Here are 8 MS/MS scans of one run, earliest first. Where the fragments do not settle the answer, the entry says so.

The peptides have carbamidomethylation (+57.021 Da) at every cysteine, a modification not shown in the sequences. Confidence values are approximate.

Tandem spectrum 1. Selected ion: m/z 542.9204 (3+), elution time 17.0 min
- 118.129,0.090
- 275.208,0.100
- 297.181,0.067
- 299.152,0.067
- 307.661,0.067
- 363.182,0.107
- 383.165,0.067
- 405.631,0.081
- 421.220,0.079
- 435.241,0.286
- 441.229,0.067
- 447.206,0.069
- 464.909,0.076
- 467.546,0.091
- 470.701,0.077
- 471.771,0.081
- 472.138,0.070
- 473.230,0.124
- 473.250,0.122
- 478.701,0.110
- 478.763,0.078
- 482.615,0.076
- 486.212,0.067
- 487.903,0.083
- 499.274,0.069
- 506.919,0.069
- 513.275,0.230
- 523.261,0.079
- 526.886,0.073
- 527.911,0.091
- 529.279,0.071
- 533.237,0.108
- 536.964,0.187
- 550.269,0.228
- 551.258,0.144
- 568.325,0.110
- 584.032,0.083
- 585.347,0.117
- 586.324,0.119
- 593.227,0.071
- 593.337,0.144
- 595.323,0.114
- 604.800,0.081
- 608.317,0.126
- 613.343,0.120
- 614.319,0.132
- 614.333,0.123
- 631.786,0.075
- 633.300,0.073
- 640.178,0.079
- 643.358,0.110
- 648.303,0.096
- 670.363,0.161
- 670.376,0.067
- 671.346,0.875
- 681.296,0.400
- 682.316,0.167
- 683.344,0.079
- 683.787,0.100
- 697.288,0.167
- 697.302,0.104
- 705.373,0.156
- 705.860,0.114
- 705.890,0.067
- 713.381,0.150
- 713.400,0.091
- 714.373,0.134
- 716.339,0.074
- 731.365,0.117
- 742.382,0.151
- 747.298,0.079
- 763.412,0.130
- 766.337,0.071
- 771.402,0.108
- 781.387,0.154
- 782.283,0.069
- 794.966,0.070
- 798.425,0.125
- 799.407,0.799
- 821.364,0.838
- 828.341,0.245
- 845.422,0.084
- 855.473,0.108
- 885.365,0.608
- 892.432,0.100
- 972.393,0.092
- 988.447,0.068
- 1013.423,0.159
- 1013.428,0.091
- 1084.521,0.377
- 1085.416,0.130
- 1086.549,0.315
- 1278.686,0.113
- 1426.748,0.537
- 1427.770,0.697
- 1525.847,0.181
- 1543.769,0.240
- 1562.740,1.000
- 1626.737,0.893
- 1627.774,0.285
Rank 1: LRN(+0.98)QTGAGMM(+15.99)DCKK
Est. probability: 0.80
Competing matches: LRN(+0.98)QTGAGM(+15.99)MDCKK (confidence 0.10); LRNQ(+0.98)TGAGM(+15.99)MDCKK (confidence 0.10)
Protein's organism: Chryseobacterium nematophagum
Neutral mass: 1625.739 Da
Ions assigned, assuming the first:
275.21: y2
299.15: b5-NH3++
307.66: b5++
363.18: b7-NH3++
435.24: y3
478.70: y8++
513.28: b4
533.24: y4-NH3
550.27: y4
614.32: b5
633.30: y5-CH4SO
671.35: b6
697.30: y5
742.38: b7
781.39: b8-H2O
799.41: b8
821.36: y7-CH4SO
828.34: y6
885.37: y7
1013.42: y9
1626.74: prec

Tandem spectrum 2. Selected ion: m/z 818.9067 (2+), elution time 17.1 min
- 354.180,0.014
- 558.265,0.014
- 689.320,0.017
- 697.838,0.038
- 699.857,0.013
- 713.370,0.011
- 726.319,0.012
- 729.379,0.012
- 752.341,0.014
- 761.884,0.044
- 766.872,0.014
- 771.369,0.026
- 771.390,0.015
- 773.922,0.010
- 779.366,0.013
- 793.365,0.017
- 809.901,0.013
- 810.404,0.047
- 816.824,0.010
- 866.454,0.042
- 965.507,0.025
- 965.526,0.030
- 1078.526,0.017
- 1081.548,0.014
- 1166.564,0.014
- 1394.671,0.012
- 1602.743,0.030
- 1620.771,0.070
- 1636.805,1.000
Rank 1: NKQ(+0.98)NADVHAVSNNPK
Est. probability: 0.65
Competing matches: NKQN(+0.98)ADVHAVSNNPK (confidence 0.20)
Neutral mass: 1635.799 Da
Ions assigned, assuming the first:
354.18: b3-H2O
689.32: y13-NH3++
697.84: y13++
729.38: y7
761.88: y14++
771.37: b7
809.90: prec-H2O++
810.40: prec-NH3++
866.45: y8
965.51: y9
1078.53: b10
1394.67: y13
1636.81: prec

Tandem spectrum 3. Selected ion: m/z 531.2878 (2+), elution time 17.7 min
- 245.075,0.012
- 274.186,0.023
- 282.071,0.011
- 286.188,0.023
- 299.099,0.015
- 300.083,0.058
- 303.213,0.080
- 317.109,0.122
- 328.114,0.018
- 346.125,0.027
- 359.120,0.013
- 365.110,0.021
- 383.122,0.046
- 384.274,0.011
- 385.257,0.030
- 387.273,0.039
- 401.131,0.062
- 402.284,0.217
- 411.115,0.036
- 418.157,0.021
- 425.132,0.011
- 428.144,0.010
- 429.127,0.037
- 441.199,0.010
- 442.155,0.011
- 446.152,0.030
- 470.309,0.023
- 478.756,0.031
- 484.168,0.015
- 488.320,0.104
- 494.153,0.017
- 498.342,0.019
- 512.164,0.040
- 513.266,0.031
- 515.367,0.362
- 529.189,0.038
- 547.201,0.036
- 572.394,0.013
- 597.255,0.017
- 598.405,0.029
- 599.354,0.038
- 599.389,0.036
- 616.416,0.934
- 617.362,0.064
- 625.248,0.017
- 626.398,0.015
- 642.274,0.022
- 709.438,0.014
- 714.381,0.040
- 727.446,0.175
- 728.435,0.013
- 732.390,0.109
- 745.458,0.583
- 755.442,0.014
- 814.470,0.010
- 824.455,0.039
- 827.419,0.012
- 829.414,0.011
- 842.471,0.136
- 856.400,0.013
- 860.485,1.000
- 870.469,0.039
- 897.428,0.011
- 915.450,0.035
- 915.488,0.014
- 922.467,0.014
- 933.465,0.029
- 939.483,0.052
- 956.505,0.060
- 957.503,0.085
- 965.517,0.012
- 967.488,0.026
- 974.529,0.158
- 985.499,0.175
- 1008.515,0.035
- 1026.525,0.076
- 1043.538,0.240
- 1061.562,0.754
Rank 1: SNDQ(+0.98)TIVRK
Est. probability: 0.99
Competing matches: none found
Calculated monoisotopic mass: 1060.5513 Da
Cleavages seen: 8 of 8
Protein's organism: Chryseobacterium nematophagum
Neutral mass: 1060.561 Da
Ions assigned:
245.08: internal DQ(+0.98)
286.19: y2-NH3
299.10: b3-H2O
300.08: b3-NH3
303.21: y2
317.11: b3
328.11: internal DQ(+0.98)T-H2O
346.13: internal DQ(+0.98)T
359.12: internal NDQ(+0.98)
384.27: y3-H2O
385.26: y3-NH3
402.28: y3
418.16: a4
428.14: b4-H2O
429.13: b4-NH3
446.15: b4
470.31: internal TIVR
498.34: y4-NH3
515.37: y4
529.19: b5-H2O
547.20: b5
598.41: y5-H2O
599.39: y5-NH3
616.42: y5
642.27: b6-H2O
727.45: y6-H2O
728.44: y6-NH3
745.46: y6
842.47: y7-H2O
860.49: y7
915.45: b8
957.50: y8-NH3
974.53: y8
1061.56: prec

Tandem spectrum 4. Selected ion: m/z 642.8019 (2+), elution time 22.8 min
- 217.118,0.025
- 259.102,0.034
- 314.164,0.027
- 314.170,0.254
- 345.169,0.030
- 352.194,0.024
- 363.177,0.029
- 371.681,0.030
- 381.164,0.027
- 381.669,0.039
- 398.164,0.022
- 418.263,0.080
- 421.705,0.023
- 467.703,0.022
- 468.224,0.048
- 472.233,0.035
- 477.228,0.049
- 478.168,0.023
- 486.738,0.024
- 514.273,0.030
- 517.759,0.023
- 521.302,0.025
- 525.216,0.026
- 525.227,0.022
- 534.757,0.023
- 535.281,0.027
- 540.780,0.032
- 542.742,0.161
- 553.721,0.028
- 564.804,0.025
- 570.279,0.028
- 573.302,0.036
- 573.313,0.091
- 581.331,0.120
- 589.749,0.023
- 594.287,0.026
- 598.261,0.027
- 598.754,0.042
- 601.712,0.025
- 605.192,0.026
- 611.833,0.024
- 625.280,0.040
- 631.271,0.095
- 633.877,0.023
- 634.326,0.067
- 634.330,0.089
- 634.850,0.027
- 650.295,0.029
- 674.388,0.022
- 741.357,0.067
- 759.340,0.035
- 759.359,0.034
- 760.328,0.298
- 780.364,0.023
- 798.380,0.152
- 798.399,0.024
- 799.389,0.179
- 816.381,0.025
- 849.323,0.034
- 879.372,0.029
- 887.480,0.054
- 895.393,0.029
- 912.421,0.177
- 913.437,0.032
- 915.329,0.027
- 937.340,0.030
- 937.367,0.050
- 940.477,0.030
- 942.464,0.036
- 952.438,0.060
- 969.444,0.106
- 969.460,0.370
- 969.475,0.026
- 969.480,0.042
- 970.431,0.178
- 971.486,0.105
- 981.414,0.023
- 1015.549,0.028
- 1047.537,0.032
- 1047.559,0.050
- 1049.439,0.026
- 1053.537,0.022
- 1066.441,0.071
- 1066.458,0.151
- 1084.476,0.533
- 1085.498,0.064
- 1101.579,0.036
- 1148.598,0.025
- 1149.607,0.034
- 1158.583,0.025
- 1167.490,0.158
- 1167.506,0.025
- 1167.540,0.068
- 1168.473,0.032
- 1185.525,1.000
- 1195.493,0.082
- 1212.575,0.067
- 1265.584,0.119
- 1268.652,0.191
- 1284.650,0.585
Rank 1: VTN(+0.98)GNGCYSIAK
Est. probability: 0.98
Competing matches: none found
Calculated monoisotopic mass: 1283.5816 Da
Cleavages seen: 8 of 11
Neutral mass: 1283.589 Da
Ions assigned:
418.26: y4
542.74: y10++
581.33: y5
741.36: y6
780.36: y7-H2O
798.38: y7
849.32: b8-H2O
895.39: y8-NH3
912.42: y8
937.34: b9-NH3
952.44: y9-NH3
969.44: y9
1049.44: b10-H2O
1066.46: y10-H2O
1084.48: y10
1167.51: y11-H2O
1168.47: y11-NH3
1185.53: y11

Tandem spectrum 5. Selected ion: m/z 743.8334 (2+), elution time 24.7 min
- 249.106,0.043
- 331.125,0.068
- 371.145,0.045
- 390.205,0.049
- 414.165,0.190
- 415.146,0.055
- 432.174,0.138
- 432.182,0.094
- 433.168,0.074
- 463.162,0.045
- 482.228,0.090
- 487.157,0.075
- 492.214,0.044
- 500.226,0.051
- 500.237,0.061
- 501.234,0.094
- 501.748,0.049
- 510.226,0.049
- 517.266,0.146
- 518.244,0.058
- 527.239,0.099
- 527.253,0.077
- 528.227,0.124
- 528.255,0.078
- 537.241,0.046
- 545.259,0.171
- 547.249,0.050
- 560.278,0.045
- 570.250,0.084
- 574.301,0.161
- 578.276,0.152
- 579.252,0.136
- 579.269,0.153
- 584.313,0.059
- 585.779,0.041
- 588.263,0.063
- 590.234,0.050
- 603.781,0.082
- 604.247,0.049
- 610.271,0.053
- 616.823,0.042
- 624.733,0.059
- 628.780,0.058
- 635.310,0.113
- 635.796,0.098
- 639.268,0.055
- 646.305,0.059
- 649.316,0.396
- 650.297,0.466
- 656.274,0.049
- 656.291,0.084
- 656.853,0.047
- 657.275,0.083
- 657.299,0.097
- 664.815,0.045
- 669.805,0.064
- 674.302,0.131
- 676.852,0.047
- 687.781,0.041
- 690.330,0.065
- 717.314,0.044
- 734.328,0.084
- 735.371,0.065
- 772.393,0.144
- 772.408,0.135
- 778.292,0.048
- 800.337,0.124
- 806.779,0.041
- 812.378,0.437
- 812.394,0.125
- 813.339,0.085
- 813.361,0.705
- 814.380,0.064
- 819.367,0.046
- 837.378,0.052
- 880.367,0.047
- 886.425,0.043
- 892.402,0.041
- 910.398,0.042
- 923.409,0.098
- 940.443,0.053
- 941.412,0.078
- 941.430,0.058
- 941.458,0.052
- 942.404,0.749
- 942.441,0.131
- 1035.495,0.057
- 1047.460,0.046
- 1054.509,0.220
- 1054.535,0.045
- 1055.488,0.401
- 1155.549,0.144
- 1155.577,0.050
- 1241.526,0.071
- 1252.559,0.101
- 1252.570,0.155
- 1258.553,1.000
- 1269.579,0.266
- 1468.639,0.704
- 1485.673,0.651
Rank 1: SENTLQ(+0.98)YASTNEK picked at isotope +1
Est. probability: 0.90
Competing matches: none found
Calculated monoisotopic mass: 1484.6631 Da
Cleavages seen: 8 of 12
Protein's organism: Chryseobacterium nematophagum
Neutral mass: 1485.652 Da (M+1 peak)
Ions assigned:
331.13: b3
390.21: y3
414.17: b4-H2O
415.15: b4-NH3
432.17: b4
517.27: a5
527.24: b5-H2O
528.23: b5-NH3
545.26: b5
560.28: y5-H2O
578.28: y5
635.31: y11++
646.31: a6
649.32: y6
656.29: b6-H2O
657.28: b6-NH3
657.30: b6-H2O 13C
674.30: b6
734.33: prec-H2O++
812.38: y7
819.37: b7-H2O
837.38: b7
923.41: y8-H2O
941.41: y8
1054.51: y9
1155.55: y10
1252.57: y11-NH3
1269.58: y11
1485.67: prec

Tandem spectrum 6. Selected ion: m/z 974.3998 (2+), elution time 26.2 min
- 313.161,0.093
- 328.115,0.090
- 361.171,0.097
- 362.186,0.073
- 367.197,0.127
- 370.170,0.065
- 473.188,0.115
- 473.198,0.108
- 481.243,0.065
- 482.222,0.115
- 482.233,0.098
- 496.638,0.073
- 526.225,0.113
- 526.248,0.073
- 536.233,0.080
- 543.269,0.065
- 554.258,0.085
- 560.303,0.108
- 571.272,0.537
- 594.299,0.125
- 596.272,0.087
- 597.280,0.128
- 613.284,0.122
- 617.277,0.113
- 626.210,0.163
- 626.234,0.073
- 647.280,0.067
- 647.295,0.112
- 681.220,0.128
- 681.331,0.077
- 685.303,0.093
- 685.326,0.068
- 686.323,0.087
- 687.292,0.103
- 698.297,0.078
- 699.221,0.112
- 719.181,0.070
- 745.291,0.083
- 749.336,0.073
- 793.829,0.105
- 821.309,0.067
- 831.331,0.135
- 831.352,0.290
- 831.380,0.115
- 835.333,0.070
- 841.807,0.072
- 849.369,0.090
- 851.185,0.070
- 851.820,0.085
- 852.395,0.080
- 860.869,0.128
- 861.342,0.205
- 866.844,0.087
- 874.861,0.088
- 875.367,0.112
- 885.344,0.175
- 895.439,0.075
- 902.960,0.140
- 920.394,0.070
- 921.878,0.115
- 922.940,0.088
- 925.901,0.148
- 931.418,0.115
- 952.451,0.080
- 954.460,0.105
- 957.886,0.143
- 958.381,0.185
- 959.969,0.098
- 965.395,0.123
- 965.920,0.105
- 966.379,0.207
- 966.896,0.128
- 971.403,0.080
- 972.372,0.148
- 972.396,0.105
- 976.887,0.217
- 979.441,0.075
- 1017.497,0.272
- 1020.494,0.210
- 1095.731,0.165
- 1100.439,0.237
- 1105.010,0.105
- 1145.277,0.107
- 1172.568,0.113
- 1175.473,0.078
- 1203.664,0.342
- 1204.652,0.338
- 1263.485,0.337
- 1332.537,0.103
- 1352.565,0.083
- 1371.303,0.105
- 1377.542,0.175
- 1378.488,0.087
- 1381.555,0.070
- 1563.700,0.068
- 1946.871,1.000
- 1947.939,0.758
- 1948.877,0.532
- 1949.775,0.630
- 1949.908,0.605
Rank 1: VEDQVNYQNCTDN(+0.98)GYK
Est. probability: 0.50
Competing matches: VEDQVNYQN(+0.98)CTDNGYK (confidence 0.20); VEDQVNYQ(+0.98)NCTDNGYK (confidence 0.10)
Neutral mass: 1946.785 Da
Ions assigned, assuming the first:
367.20: y3
482.22: y4
571.27: b5
685.33: b6
698.30: y6
793.83: y13-H2O++
831.35: b7-NH3
851.82: y14-NH3++
965.40: prec-H2O++
972.37: y8
1100.44: y9
1263.49: y10
1377.54: y11

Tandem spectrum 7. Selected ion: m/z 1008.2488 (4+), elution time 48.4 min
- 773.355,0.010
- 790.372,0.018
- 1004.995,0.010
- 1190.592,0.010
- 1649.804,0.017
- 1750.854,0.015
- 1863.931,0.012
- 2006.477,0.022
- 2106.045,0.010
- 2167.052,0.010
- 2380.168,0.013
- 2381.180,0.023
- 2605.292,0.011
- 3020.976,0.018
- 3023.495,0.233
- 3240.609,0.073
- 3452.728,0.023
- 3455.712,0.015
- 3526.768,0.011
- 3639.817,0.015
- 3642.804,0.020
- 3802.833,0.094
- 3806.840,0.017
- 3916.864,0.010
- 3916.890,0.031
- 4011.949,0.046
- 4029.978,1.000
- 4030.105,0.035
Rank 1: INYDANVPTDHLAGPAFQIQ(+0.98)ITPPSTNKEGNAWTYGK
Est. probability: 0.35
Competing matches: INYDANVPTDHLAGPAFQ(+0.98)IQITPPSTNKEGNAWTYGK (confidence 0.15); IN(+0.98)YDANVPTDHLAGPAFQIQITPPSTNKEGNAWTYGK (confidence 0.05); INYDAN(+0.98)VPTDHLAGPAFQIQITPPSTNKEGNAWTYGK (confidence 0.05)
Neutral mass: 4028.966 Da
Ions assigned, assuming the first:
773.36: b7-NH3
790.37: b7
1649.80: b16
1750.85: y16
1863.93: y17
2106.05: y19
2167.05: b20
2381.18: b22
3240.61: y30
3639.82: y34
3802.83: y35
3916.89: y36
4029.98: prec

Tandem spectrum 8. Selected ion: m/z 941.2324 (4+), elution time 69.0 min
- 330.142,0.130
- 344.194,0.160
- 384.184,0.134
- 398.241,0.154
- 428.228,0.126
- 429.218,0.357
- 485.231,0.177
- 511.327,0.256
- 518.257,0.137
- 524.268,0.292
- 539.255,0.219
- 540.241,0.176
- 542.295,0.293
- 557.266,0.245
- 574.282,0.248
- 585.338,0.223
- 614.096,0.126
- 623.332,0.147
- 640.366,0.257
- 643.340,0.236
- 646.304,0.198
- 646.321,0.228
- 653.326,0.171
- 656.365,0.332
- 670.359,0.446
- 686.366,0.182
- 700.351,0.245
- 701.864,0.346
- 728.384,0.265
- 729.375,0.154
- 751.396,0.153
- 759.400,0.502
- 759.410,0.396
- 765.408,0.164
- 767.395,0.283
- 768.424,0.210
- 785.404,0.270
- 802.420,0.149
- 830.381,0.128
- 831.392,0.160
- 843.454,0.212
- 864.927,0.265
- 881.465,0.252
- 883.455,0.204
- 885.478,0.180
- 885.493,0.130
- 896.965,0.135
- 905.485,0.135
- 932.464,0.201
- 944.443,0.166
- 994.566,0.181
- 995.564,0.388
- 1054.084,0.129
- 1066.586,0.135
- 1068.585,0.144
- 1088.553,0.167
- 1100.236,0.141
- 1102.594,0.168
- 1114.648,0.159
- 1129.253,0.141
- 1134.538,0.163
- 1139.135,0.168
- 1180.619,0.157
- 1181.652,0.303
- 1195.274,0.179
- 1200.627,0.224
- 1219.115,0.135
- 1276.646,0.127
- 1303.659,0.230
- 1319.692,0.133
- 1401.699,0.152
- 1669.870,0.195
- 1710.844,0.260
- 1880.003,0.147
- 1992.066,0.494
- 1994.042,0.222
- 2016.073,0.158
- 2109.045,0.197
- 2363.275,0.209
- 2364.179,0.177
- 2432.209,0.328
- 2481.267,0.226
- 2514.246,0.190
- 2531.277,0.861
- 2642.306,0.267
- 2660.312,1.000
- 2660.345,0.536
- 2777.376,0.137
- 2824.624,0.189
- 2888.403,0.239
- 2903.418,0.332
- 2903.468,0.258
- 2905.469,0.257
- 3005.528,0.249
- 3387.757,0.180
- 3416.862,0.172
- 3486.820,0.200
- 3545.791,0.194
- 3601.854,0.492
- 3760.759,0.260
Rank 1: VLNALQ(+0.98)QNIANYEQQFGEIKEVEPFVLGASNVQA
Est. probability: 0.85
Competing matches: none found
Calculated monoisotopic mass: 3760.8948 Da
Cleavages seen: 13 of 33
Protein's organism: Chryseobacterium nematophagum
Neutral mass: 3760.900 Da
Ions assigned:
330.14: internal GASN
344.19: internal PFV
398.24: b4
511.33: b5
518.26: y5
585.34: internal PFVLGA
623.33: b6-NH3
640.37: b6
646.32: y7
751.40: b7-NH3
759.40: y8
768.42: b7
785.40: y15-H2O++
995.56: b9
1066.59: b10
1102.59: y11
1180.62: b11
1710.84: b15-H2O
2016.07: y19-H2O
2432.21: b21
2514.25: b22-NH3
2531.28: b22
2642.31: b23-H2O
2660.31: b23

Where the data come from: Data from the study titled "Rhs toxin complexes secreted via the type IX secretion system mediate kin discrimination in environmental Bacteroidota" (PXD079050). The biological material was derived from Chryseobacterium nematophagum. Recorded for this sample: material: culture supernatant (secreted proteins); genotype: wild type; time: overnight culture; extract: TCA precipitation. Enzyme: trypsin. The mass spectrometer was timsTOF HT.